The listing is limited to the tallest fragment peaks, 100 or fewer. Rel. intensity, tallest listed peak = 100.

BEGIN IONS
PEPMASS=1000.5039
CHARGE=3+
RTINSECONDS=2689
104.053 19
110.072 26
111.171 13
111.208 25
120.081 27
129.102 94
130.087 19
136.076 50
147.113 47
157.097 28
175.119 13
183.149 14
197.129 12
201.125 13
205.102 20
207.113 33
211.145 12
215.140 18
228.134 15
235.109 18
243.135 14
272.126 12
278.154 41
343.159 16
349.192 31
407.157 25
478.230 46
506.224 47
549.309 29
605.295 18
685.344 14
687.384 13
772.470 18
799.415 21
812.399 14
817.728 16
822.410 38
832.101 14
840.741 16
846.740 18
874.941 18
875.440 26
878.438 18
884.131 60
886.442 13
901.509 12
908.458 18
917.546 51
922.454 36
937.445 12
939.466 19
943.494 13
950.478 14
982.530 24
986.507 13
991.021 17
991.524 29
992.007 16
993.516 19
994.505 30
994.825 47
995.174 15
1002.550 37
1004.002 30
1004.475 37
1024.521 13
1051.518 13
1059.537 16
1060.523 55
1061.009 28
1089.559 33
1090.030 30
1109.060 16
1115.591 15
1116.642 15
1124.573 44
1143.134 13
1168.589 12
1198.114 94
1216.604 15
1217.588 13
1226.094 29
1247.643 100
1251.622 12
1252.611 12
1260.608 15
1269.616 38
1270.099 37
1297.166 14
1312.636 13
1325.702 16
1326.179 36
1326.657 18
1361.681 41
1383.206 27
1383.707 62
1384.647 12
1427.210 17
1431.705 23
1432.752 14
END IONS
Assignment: AYDGVVFKLEEHIERLYDSADSIAMK
P(correct): 50%
Competing matches: AYDGVVFKLEEHIERLYDSADSLAMK, 50%
These differ only by I and L, which have the same mass.
What each peak is under the best match: y1 = 147.113 | y2 = 278.154 | y3 = 349.192 | y5 = 549.309 | y8 = 822.410 | y9 = 937.445 | y12(2+) = 685.344 | y15(2+) = 874.941 | y16(2+) = 939.466 | y17(2+) = 1004.002 | y18(2+) = 1060.523 | y19(2+) = 1124.573 | y20(2+) = 1198.114 | y21(2+) = 1247.643 | y22(2+) = 1297.166 | y23(2+) = 1325.702 | y23(3+) = 884.131 | y24(2+) = 1383.206 | b2 = 235.109 | b4 = 407.157 | b5 = 506.224 | b6 = 605.295 | b11 = 1251.622 | b18(2+) = 1089.559 | b20(2+) = 1168.589 | b21(2+) = 1226.094 | b22(2+) = 1269.616 | b23(2+) = 1326.179 | b24(2+) = 1361.681 | b25(2+) = 1427.210 | y1-H2O = 129.102 | y1-NH3 = 130.087 | y18-H2O(2+) = 1051.518 | b21-NH3(2+) = 1217.588 | b22-H2O(2+) = 1260.608 | a2 = 207.113 | a5 = 478.230 | prec-H2O(3+) = 994.505 | prec-NH3(3+) = 994.825 | GV internal = 157.097 | SI internal = 201.125 | LE-CO internal = 215.140 | LE internal = 243.135 | DGV internal = 272.126 | imm. M = 104.053 | imm. H = 110.072 | imm. F = 120.081 | imm. Y = 136.076 | y15(2+) iso1 = 875.440 | y24(2+) iso1 = 1383.707

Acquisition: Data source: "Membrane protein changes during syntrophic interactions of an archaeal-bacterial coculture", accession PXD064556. The study covers Nitratidesulfovibrio vulgaris str. Hildenborough and Methanococcus maripaludis S2. Sample conditions: treatment: monoculture; material: whole cells; medium: CCMA medium, anaerobic, 37 °C; time: stationary phase. Proteins were cut into peptides with trypsin. Spectra from Orbitrap Exploris 480, fragmentation method HCD.